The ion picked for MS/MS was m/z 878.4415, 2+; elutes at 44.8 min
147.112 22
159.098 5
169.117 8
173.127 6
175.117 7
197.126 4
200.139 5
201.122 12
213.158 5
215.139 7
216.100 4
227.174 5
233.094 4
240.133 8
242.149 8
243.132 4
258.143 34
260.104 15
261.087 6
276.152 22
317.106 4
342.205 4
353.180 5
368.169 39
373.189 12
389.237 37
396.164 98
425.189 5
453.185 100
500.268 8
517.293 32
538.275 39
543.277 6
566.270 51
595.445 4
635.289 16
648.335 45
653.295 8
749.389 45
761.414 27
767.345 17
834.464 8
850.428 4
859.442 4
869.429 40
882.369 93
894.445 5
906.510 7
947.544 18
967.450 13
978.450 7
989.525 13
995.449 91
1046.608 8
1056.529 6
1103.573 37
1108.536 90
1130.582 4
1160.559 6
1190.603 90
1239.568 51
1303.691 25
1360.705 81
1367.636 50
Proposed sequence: (pyro)-QFHGLSNDILMQLEK
Confidence: confident, 99%
PTMs: cyclisation to pyroglutamate on the N-terminus | Formula: C78H122N20O24S | Calculated mass: 1754.8662 Da | Mass error: +1.3 ppm | Intensity explained: 90% | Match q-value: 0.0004 | Order taken from the database: Q1-F2
Peak annotations:
147.112  y1
173.127  int(LS-CO)
201.122  int(LS)
215.139  int(LE-CO)
227.174  int(IL)
242.149  int(QL)
243.132  int(LE)
258.143  y2-H2O
260.104  int(MQ)
276.152  y2
317.106  int(SND)
368.169  a3
373.189  int(LMQ)
389.237  y3
396.164  b3
425.189  a4
453.185  b4
500.268  y4-NH3
517.293  y4
538.275  a5
543.277  y9-H2O²⁺
566.270  b5
635.289  b6-H2O
648.335  y5
653.295  b6
749.389  y13²⁺
761.414  y6
767.345  b7
869.429  precursor-H2O²⁺
882.369  b8
989.525  y8
995.449  b9
1103.573  y9
1108.536  b10
1190.603  y10
1239.568  b11
1303.691  y11
1360.705  y12
1367.636  b12

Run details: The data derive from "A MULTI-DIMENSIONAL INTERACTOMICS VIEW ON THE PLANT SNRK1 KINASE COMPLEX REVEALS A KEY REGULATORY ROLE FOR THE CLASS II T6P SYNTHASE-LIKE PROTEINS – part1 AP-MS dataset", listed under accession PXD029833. Organism(s): Arabidopsis thaliana. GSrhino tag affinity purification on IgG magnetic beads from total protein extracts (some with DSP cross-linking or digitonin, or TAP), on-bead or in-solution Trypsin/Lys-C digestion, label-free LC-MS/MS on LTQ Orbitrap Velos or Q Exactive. Peptides were produced with trypsin as the protease.